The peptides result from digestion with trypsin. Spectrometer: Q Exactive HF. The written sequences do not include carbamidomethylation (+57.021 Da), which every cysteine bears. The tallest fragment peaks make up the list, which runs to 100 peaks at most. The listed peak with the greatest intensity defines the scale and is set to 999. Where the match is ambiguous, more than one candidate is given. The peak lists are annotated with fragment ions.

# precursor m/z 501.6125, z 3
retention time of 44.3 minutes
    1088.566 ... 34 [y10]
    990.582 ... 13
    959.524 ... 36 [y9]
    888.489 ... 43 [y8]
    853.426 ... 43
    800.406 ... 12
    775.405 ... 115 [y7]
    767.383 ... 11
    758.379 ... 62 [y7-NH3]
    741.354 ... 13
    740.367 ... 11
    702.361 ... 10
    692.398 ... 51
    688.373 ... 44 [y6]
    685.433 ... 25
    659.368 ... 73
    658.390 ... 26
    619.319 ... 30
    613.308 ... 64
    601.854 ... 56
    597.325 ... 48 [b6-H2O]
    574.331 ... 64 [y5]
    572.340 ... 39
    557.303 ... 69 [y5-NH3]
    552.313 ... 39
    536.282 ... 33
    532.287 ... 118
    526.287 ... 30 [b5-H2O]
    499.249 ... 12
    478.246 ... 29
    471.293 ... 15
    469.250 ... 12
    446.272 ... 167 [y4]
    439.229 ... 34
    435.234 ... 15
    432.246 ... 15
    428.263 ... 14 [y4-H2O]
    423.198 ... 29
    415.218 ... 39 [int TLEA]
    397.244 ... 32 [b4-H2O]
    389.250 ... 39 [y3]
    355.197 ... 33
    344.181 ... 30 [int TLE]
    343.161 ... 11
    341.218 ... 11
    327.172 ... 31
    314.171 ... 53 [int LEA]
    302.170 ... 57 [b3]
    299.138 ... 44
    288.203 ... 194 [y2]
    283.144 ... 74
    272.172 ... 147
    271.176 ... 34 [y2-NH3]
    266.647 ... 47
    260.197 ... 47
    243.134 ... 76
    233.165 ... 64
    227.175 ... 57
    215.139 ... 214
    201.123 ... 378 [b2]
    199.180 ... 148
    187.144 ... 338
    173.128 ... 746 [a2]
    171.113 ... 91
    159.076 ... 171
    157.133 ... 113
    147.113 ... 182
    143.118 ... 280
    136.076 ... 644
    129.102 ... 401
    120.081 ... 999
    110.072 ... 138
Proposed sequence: SLTLEAISNQGTIR (very strong)
Mass error: +3.8 ppm
Matched intensity: 31%
Bonds covered: 11 of 13